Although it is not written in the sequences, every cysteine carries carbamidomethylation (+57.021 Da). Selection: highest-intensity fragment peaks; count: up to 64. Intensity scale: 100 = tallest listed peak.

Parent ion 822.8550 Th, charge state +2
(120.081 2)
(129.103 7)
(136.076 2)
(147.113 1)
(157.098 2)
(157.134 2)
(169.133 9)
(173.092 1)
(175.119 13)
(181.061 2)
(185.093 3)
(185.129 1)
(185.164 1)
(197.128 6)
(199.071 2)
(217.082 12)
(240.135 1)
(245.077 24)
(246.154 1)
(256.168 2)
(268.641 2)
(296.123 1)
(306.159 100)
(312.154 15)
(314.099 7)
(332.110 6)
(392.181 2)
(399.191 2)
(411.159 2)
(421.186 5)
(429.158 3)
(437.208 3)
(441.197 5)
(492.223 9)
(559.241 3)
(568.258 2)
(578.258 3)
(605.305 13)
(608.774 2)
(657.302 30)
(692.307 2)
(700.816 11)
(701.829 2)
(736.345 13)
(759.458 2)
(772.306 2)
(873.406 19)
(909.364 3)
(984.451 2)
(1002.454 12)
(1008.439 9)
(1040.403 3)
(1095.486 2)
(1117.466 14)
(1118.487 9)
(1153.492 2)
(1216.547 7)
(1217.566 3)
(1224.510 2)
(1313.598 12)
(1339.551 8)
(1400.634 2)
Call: DESPVDEHMLADMR [99%]
Modified residues: none
Elemental formula: C66H105N19O26S2
Precursor error: +2.1 ppm
Share of listed intensity explained: 87%
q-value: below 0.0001
Species: Myxococcus xanthus
Precursor neutral mass: 1643.695 Da
Ions assigned:
(120.081 2) = ?
(129.103 7) = ?
(136.076 2) = ?
(147.113 1) = ?
(157.098 2) = int. SP-CO
(157.134 2) = int. LA-CO
(169.133 9) = int. PV-CO
(173.092 1) = ?
(175.119 13) = y1
(181.061 2) = ?
(185.093 3) = int. SP
(185.129 1) = int. LA
(185.164 1) = ?
(197.128 6) = int. PV
(199.071 2) = ?
(217.082 12) = a2
(240.135 1) = ?
(245.077 24) = b2
(246.154 1) = ?
(256.168 2) = ?
(268.641 2) = ?
(296.123 1) = ?
(306.159 100) = y2
(312.154 15) = int. PVD
(314.099 7) = b3-H2O
(332.110 6) = b3
(392.181 2) = ?
(399.191 2) = int. SPVD
(411.159 2) = b4-H2O
(421.186 5) = y3
(429.158 3) = b4
(437.208 3) = y7^2
(441.197 5) = int. PVDE
(492.223 9) = y4
(559.241 3) = y9^2
(568.258 2) = ?
(578.258 3) = int. PVDEH
(605.305 13) = y5
(608.774 2) = y10^2
(657.302 30) = y11^2
(692.307 2) = y12-NH3^2
(700.816 11) = y12^2
(701.829 2) = ?
(736.345 13) = y6
(759.458 2) = ?
(772.306 2) = b7
(873.406 19) = y7
(909.364 3) = b8
(984.451 2) = y8-H2O
(1002.454 12) = y8
(1008.439 9) = ?
(1040.403 3) = b9
(1095.486 2) = ?
(1117.466 14) = y9
(1118.487 9) = ?
(1153.492 2) = b10
(1216.547 7) = y10
(1217.566 3) = ?
(1224.510 2) = b11
(1313.598 12) = y11
(1339.551 8) = b12
(1400.634 2) = y12

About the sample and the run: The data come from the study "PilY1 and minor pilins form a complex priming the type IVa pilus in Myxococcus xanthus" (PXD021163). The sample originates from Myxococcus xanthus DK 1622. Sample conditions: strain: DK1622 derivative. Protease used: trypsin. Data acquired on Q Exactive.